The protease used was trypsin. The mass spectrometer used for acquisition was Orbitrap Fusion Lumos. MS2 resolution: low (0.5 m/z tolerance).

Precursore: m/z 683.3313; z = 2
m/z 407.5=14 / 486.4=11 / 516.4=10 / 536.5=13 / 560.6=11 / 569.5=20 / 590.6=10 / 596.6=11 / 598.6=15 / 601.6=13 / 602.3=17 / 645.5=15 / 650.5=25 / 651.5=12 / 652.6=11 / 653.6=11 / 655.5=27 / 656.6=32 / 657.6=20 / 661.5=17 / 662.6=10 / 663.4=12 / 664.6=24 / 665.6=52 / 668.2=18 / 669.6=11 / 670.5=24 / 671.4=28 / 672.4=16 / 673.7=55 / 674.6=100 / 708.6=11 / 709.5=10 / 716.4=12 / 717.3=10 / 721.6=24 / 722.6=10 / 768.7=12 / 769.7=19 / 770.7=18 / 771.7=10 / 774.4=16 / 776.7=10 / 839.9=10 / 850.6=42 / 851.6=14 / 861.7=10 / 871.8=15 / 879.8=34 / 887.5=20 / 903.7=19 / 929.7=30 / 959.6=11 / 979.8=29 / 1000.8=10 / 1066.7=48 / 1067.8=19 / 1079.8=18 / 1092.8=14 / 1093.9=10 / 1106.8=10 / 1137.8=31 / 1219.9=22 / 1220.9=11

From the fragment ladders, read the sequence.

A precursor at m/z 683.3313 with charge 2+ means a neutral mass of 1364.648 Da.

y ions, from the C-terminus, starting at water plus a proton (19.018):
y(n) 407.5: +388.5 = a gap that this step does not resolve
y(n) 536.5: +129.0 = E
y(n) 650.5: +114.0 = N
y(n) 721.6: +71.1 = A
y(n) 850.6: +129.0 = E
y(n) 979.8: +129.2 = E
y(n) 1066.7: +86.9 = S
y(n) 1137.8: +71.1 = A
Subtracting the last y ion from MH+: 227.9 = a gap, perhaps D + L/I, or E + V, or M + P, or N + N

Take a proton (1.007) as the start and read the b series from the N-terminus:
b(n) 516.4: +515.4 = a gap that this step does not resolve
b(n) 645.5: +129.1 = E
b(n) 959.6: +314.1 = a gap, perhaps K/Q + W
b(n) 1106.8: +147.2 = F
b(n) 1219.9: +113.1 = L/I
From the final b ion to the whole peptide (MH+ minus water): 127.7 = K/Q

What the steps support is <gap 227.9>ASEEANEFL(K/Q); they leave the rest open. Any L could be I.

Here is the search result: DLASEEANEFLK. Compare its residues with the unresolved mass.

227.9 = DL (calculated 228.111)
Total: 1364.646 Da calculated, 1364.648 Da from the precursor.

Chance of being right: 99%
Ions assigned:
y3 407.5
y4 536.5
y5 650.5
y6 721.6
y7 850.6
y8 979.8
y9 1066.7
y10 1137.8
y10++ 569.5
b5 516.4
b6 645.5
b9 959.6
b10 1106.8
b11 1219.9
precursor-H2O++ 674.6
y5 isotope 651.5
y6 isotope 722.6
y7 isotope 851.6
y9 isotope 1067.8
b11 isotope 1220.9